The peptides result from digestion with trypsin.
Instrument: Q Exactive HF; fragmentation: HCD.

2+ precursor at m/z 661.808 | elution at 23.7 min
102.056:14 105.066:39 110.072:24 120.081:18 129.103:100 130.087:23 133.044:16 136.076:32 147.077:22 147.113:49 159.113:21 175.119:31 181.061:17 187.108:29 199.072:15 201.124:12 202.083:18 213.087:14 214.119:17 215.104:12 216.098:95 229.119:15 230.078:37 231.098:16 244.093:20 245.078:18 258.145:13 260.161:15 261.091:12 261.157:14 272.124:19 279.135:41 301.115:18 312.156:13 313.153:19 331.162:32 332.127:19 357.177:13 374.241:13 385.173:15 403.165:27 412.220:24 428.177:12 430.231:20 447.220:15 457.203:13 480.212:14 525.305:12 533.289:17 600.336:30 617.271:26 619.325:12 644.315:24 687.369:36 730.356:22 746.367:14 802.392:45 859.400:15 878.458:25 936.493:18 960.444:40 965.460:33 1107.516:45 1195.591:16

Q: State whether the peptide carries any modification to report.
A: Nope.

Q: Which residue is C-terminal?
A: K = lysine.

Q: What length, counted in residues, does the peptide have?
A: The peptide has 11 residues.

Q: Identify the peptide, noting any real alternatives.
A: SQFTEIHDSMK - 0.99

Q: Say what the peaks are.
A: 102.06 (immonium E), 110.07 (immonium H), 120.08 (immonium F), 129.10 (y1-H2O), 130.09 (y1-NH3), 147.11 (y1), 199.07 (b2-NH3), 216.10 (b2), 480.21 (y4), 617.27 (y5), 730.36 (y6), 859.40 (y7), 960.44 (y8), 1107.52 (y9)
Likely interfering peptide: SVASVTTSSGAIGGK (2+, m/z 661.35): 187.11 (b2), 258.15 (b3), 261.16 (y3), 374.24 (y4), 878.46 (y10)